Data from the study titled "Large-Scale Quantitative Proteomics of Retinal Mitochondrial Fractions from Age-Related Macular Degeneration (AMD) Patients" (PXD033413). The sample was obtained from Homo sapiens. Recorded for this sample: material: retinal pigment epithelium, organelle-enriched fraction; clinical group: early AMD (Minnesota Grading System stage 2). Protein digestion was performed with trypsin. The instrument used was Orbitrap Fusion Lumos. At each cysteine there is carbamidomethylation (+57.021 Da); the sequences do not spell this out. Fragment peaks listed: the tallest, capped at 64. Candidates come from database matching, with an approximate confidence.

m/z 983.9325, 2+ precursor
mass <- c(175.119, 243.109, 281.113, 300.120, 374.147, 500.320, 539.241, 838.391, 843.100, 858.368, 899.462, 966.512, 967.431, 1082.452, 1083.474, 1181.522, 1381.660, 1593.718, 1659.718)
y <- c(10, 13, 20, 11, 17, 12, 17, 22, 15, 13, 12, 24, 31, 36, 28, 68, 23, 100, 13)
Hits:
1) MNQPDSIVDEGELCFGR [99%]
Modifications: only the fixed ones | Formula: C81H127N23O30S2 | Monoisotopic mass: 1965.8561 Da | Explained intensity: 72% | Cleavages seen: 8 of 16 | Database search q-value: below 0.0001 | Taxon: Homo sapiens | Observed mass: 1965.850 Da | Order not fixed by the main ion series: M1-Q3, P4-D5, S6-I7, G11-L13, C14-G16
Fragment annotation:
| m/z | ion |
|---|---|
| 175.119 | y1 +R |
| 539.241 | y4 +CFG |
| 838.391 | y7 +GEL |
| 967.431 | y8 +E |
| 1082.452 | y9 +D |
| 1181.522 | y10 +V |
| 1381.660 | y12 +SI |
| 1593.718 | y14 +PD |
| 374.147 | b3 +MNQ |
| 243.109 | NQ internal |
| 300.120 | PDS internal |